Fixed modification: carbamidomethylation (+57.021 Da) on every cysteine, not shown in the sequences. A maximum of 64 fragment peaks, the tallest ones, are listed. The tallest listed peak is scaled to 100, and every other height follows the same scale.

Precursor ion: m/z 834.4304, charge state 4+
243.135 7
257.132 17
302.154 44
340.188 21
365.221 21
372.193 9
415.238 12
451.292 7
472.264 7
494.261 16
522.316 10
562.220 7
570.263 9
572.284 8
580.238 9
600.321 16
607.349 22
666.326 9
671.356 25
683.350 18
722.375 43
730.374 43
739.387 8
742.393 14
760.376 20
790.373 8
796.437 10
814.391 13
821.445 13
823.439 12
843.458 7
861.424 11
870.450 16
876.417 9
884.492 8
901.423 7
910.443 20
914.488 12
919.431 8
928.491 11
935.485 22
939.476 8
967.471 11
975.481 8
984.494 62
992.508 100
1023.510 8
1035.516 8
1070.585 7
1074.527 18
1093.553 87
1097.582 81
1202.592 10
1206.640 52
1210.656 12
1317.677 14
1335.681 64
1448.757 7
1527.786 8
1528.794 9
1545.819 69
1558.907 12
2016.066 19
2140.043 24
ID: AVMLGGAAAQNILYSAGSNPIELTGNVDLEFAK 0.99
Modified residues: none; Theoretical neutral mass: 3333.6915 Da; Mass error: +0.3 ppm; Share of listed intensity explained: 67%; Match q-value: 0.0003; Precursor neutral mass: 3333.692 Da; Order taken from the database: A1-M3, G6-A7, Y14-N19, F31-K33
Assignments:
ion	m/z
y(3)	365.221
y(4)	494.261
y(5)	607.349
y(6)	722.375
y(7)	821.445
y(8)	935.485
y(9)	992.508
y(10)	1093.553
y(11)	1206.640
y(12)	1335.681
y(13)	1448.757
y(14)	1545.819
b(3)	302.154
b(4)	415.238
b(5)	472.264
b(7)	600.321
b(8)	671.356
b(9)	742.393
b(10)	870.450
b(11)	984.494
b(12)	1097.582
b(13)	1210.656
y(9)-NH3	975.481
y(12)-H2O	1317.677
y(14)-NH3	1528.794
b(11)-NH3	967.471
internal-IE	243.135
internal-PIE	340.188

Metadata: The material is from Sordaria macrospora. Digest: trypsin. MS instrument: Q Exactive HF. Fragment peaks have been charge-reduced to 1+ wherever their charge could be determined.